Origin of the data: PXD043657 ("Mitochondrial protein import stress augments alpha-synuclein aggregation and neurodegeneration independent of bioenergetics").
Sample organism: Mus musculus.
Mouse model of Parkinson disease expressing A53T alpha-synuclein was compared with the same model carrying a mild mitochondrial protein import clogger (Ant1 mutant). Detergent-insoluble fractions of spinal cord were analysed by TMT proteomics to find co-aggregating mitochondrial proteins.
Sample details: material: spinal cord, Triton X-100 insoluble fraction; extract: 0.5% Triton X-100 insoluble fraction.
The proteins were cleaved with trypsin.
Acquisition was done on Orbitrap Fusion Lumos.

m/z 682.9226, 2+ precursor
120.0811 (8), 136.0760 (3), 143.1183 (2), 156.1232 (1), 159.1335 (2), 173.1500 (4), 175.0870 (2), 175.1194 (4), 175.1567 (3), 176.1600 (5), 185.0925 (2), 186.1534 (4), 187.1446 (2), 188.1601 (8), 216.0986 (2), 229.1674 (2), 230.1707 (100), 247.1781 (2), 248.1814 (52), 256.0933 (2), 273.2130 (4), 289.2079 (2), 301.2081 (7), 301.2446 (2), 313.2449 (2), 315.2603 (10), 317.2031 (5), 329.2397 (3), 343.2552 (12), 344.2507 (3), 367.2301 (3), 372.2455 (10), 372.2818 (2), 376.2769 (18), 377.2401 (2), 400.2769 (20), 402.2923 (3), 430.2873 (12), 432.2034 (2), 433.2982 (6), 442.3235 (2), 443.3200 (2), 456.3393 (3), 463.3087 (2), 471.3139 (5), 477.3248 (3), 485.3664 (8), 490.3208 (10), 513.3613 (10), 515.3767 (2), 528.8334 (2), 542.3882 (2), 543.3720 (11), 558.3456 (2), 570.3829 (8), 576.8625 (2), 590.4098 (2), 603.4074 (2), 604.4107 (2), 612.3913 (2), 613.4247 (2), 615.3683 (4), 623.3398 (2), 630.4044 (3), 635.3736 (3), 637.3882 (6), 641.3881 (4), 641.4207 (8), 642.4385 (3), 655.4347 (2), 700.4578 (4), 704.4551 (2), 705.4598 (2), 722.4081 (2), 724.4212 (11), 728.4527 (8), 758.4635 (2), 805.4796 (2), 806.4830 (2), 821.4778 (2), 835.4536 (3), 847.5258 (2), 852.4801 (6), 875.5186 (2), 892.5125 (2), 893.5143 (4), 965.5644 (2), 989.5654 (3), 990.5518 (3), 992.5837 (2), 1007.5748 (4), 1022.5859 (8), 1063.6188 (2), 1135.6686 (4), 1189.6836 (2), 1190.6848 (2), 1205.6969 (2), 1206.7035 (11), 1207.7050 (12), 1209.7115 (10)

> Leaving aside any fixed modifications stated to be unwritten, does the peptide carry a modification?
Yes, the peptide has a TMT 6/10/11-plex tag on the N-terminus and a TMT 6/10/11-plex tag on K8.

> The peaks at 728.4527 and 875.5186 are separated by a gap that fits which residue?
The gap comes to 147.0659. The residue that fits is phenylalanine (F), residue mass 147.0684.

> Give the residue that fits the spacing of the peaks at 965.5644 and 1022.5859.
Spacing 57.0215 -> glycine (G), residue mass 57.0215.

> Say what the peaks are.
- 120.08: imm F
- 230.17: whole tag
- 315.26: a1
- 343.26: b1
- 372.28: a2
- 376.28: y1
- 400.28: b2
- 485.37: a3
- 490.32: y2
- 513.36: b3
- 613.42: a4
- 637.39: y3
- 641.42: b4
- 700.46: a5
- 724.42: y4
- 728.45: b5
- 835.45: y5-NH3
- 847.53: a6
- 852.48: y5
- 875.52: b6
- 965.56: y6
- 989.57: b7
- 1022.59: y7

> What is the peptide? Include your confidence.
1) [+229.1629]-LGIQSFNK[+229.1629], secure
Further peaks fit a co-eluting peptide: [+229.1629]-SLLVVC[+57.0215]SK[+229.1629] (2+, m/z 682.43): b2 430.29, y2 463.31, b3 543.37, y3 623.34, b4 642.44, y4 722.41, y5 821.48